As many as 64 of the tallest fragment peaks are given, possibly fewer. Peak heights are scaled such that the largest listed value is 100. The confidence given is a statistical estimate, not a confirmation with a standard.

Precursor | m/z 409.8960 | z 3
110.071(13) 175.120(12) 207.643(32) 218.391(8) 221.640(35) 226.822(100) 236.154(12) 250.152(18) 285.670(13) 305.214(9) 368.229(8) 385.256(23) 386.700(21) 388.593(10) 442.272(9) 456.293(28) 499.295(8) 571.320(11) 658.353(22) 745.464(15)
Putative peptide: [TMTpro]-HGASDAPLR (near certain)
Modified residues: a TMTpro tag on the N-terminus | Chemical formula: C46[13C]7H87N15[15N]2O16 | Mass error: -2.5 ppm
Annotation: 175.120 y1 | 385.256 y3 | 456.293 y4 | 571.320 y5 | 658.353 y6 | 442.272 b1 | 221.640 b1++ | 499.295 b2 | 250.152 b2++ | 285.670 b3++ | 386.700 b5++ | 368.229 y3-NH3 | 110.071 imm H | 305.214 cleaved tag

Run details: Enzymatic digestion was performed using trypsin. Mass spectrometer used: Orbitrap Fusion Lumos.